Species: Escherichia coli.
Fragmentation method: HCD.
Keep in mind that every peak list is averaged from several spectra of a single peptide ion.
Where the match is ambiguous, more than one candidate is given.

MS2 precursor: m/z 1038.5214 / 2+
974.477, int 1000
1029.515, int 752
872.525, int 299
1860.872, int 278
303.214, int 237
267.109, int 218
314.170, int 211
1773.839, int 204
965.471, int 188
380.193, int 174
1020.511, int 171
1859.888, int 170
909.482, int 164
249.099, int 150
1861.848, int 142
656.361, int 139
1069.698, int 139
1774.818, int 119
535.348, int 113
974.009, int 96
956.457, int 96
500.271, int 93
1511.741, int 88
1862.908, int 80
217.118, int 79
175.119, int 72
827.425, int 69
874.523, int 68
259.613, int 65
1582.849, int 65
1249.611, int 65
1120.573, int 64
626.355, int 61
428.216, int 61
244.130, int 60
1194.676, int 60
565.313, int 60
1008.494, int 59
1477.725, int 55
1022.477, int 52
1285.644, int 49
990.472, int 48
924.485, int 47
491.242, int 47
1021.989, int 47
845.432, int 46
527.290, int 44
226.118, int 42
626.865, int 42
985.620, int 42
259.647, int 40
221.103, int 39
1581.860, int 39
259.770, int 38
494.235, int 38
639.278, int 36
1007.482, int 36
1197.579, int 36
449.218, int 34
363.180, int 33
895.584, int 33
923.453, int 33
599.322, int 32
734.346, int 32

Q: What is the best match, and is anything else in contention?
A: EEALRVEELQNAEFDRK
Confidence: 99%

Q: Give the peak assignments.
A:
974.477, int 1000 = none
1029.515, int 752 = prec-H2O 2+
872.525, int 299 = none
1860.872, int 278 = none
303.214, int 237 = y2
267.109, int 218 = none
314.170, int 211 = int(EAL)
1773.839, int 204 = b15
965.471, int 188 = b16 2+
380.193, int 174 = none
1020.511, int 171 = none
1859.888, int 170 = none
909.482, int 164 = y15 2+
249.099, int 150 = none
1861.848, int 142 = none
656.361, int 139 = none
1069.698, int 139 = none
1774.818, int 119 = b15 iso1
535.348, int 113 = none
974.009, int 96 = y16 2+
956.457, int 96 = b8
500.271, int 93 = none
1511.741, int 88 = b13
1862.908, int 80 = none
217.118, int 79 = none
175.119, int 72 = none
827.425, int 69 = b7
874.523, int 68 = none
259.613, int 65 = none
1582.849, int 65 = none
1249.611, int 65 = y10
1120.573, int 64 = y9
626.355, int 61 = none
428.216, int 61 = none
244.130, int 60 = none
1194.676, int 60 = none
565.313, int 60 = y4
1008.494, int 59 = none
1477.725, int 55 = y12
1022.477, int 52 = none
1285.644, int 49 = none
990.472, int 48 = y8-NH3
924.485, int 47 = none
491.242, int 47 = none
1021.989, int 47 = none
845.432, int 46 = none
527.290, int 44 = none
226.118, int 42 = none
626.865, int 42 = none
985.620, int 42 = none
259.647, int 40 = none
221.103, int 39 = none
1581.860, int 39 = none
259.770, int 38 = none
494.235, int 38 = none
639.278, int 36 = none
1007.482, int 36 = y8
1197.579, int 36 = b10
449.218, int 34 = none
363.180, int 33 = none
895.584, int 33 = none
923.453, int 33 = none
599.322, int 32 = b5
734.346, int 32 = none

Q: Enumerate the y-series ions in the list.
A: y2, y4, y8, y9, y10, y12, y15 and y16.

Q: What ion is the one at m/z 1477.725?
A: Peak at m/z 1477.725, assigned y12: the last 12 residues (VEELQNAEFDRK), charge 1+.

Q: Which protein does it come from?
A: ATP-binding protein Uup (uup, P43672), residues 246 to 262.